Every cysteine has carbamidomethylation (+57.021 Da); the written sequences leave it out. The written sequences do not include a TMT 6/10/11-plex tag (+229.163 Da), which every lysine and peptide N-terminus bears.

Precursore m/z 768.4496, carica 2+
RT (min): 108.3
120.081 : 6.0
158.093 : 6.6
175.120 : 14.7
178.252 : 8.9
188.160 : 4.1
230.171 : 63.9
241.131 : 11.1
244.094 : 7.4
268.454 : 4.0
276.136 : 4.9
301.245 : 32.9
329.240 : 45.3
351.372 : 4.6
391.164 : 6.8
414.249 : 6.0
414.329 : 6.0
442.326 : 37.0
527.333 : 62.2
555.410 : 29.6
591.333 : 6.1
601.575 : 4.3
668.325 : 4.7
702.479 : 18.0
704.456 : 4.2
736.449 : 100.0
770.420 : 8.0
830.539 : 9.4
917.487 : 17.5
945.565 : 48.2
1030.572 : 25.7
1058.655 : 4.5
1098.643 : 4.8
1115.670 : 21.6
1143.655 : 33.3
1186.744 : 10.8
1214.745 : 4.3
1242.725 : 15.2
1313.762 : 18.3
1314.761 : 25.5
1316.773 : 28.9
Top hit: VILFQDLGVM[Oxidation]R
How sure: very high, 99%
Could also be: none close
Molecular formula: C67[13C]4H119N16[15N]O18S; Error: +6.7 ppm; Explained intensity: 81%; Bond coverage: 10 of 10; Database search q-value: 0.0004; Protein: Transcriptional regulator, CdaR (Dhaf_0545, B8FUW6); Position in protein: 438-448
Identified fragments: 120.081 [Imm-F], 158.093 [y1-NH3+], 175.120 [y1+], 230.171 [whole tag], 301.245 [a1+], 329.240 [b1+], 391.164 [internal FQD], 414.249 [y4-CH4SO+], 414.329 [a2+], 442.326 [b2+], 527.333 [y5-CH4SO+], 555.410 [b3+], 591.333 [y5+], 702.479 [b4+], 736.449 [p-CH4SO++], 770.420 [y7-CH4SO+], 830.539 [b5+], 917.487 [y8-CH4SO+], 945.565 [b6+], 1030.572 [y9-CH4SO+], 1058.655 [b7+], 1098.643 [b8-NH3+], 1115.670 [b8+], 1143.655 [y10-CH4SO+], 1186.744 [a9+], 1214.745 [b9+]

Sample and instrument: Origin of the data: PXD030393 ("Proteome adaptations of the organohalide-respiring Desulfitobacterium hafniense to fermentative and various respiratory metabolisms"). Taxonomy: Desulfitobacterium hafniense DCB-2. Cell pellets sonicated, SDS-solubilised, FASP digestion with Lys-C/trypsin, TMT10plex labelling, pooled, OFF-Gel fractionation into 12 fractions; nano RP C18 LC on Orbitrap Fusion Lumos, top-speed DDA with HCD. Sample details: strain: DCB-2; material: cells; extract: OFF-Gel peptide fraction; fraction: 07. The proteins underwent trypsin digestion. These are HCD spectra acquired on Orbitrap Fusion Lumos.